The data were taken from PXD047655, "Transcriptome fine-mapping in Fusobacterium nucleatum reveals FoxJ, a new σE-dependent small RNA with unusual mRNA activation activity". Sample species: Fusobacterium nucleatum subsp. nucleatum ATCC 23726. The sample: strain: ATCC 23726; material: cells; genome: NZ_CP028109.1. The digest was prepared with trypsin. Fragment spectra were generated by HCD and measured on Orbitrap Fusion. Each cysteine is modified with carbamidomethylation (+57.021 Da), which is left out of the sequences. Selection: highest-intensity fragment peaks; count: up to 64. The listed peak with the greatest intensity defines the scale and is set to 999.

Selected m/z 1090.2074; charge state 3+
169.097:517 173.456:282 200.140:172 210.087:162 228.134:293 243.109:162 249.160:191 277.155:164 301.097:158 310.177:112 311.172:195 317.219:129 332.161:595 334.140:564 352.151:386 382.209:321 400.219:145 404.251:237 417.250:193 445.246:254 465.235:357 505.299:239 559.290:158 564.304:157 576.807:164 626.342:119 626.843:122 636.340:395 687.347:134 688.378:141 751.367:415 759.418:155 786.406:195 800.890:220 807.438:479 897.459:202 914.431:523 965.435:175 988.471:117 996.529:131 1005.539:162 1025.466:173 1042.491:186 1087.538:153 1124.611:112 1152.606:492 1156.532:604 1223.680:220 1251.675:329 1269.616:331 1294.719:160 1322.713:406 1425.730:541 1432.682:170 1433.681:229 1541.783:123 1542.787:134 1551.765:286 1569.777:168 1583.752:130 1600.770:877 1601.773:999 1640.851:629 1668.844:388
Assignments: 317.22 (y_3 +GLK), 404.25 (y_4 +S), 505.30 (y_5 +T), 636.34 (y_6 +M), 751.37 (y_7 +D), 914.43 (y_8 +Y), 1042.49 (y_9 +Q), 1156.53 (y_10 +N), 1269.62 (y_11 +L), 1432.68 (y_12 +Y), 1600.77 (y_14 +PA), 800.89 (y_14++), 352.15 (b_3 +STY), 465.24 (b_4 +L), 564.30 (b_5 +V), 807.44 (b_7 +SR), 1005.54 (b_9 +PT), 1152.61 (b_10 +F), 576.81 (b_10++), 1251.68 (b_11 +V), 626.34 (b_11++), 1322.71 (b_12 +A), 1569.78 (b_14 +CS), 1668.84 (b_15 +V), 1025.47 (y_9-NH3), 1583.75 (y_14-NH3), 965.44 (y_17-NH3++), 334.14 (b_3-H2O), 1551.77 (b_14-H2O), 1124.61 (a_10), 1223.68 (a_11), 1294.72 (a_12), 1541.78 (a_14), 1640.85 (a_15), 169.10 (internal PA), 200.14 (internal LN-CO), 228.13 (internal LN), 243.11 (internal NQ), 249.16 (internal YL-CO), 277.16 (internal YL), 332.16 (internal PAY), 445.25 (internal PTFV), 559.29 (internal PAYLN), 687.35 (internal PAYLNQ), 626.84 (b_11++ iso1), 1433.68 (y_12 iso1), 1542.79 (a_14 iso1), 1601.77 (y_14 iso1)
Best hit: STYLVSRPTFVACSVPAYLNQYDMTSGLK [near certain, 99%]
Modifications: only the fixed ones
Formula: C146H226N36O45S2
Calculated mass: 3267.5944 Da
Precursor mass error: +1.8 ppm
Explained intensity: 82%
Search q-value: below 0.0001
Protein: Pyruvate synthase (nifJ, D5RD18)
Protein positions: 476-504
Order not shown by the fragments: S1-Y3, S6-R7, P8-T9, C13-S14, P16-A17, G27-K29